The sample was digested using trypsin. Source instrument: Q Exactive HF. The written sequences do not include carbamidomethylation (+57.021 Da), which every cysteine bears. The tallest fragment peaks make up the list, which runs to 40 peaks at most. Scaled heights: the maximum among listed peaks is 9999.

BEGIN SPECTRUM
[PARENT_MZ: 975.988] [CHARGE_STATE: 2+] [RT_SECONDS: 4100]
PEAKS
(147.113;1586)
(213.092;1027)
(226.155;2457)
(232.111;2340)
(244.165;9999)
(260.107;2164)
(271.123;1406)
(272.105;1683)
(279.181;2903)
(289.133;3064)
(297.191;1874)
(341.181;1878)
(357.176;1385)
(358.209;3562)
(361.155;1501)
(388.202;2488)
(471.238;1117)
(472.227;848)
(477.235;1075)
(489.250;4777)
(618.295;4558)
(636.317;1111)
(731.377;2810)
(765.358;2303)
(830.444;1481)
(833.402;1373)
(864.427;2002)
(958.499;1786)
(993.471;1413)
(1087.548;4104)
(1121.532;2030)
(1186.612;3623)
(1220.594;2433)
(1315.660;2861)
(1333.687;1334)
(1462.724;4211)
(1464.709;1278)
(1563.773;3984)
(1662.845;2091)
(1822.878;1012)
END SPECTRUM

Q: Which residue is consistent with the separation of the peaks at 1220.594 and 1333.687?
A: The distance between the peaks is 113.093, which fits the residue mass of leucine or isoleucine (L/I), 113.084.

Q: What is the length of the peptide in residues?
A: The peptide has 16 residues.

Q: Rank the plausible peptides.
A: KCVTFEVEQVIEMNPK, very strong

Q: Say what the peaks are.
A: {"244.165": "y2", "489.250": "b4", "618.295": "y5", "1462.724": "b12", "1087.548": "y9", "1563.773": "y13", "1186.612": "y10", "358.209": "y3", "289.133": "b2", "1315.660": "y11", "731.377": "y6", "388.202": "b3", "226.155": "y2-H2O", "1220.594": "b10", "232.111": "CV-CO internal", "765.358": "b6", "260.107": "CV internal", "1662.845": "y14", "1121.532": "b9", "864.427": "b7", "341.181": "y3-NH3", "958.499": "y8", "272.105": "b2-NH3", "147.113": "y1", "361.155": "CVT internal", "830.444": "y7", "993.471": "b8", "271.123": "b2-H2O", "357.176": "VEQ internal", "1333.687": "b11", "471.238": "b4-H2O", "636.317": "b5", "477.235": "VTFE internal", "1822.878": "y15", "472.227": "b4-NH3"}

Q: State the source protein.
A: Alpha-2-macroglobulin (DPMN_107739, A0A9D4K7I7), residues 1563 to 1578; it is shared, with other genes numbering 1.

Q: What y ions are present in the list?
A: y1, y2, y3, y5, y6, y7, y8, y9, y10, y11, y13, y14 and y15.

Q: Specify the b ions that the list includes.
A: b2, b3, b4, b5, b6, b7, b8, b9, b10, b11 and b12.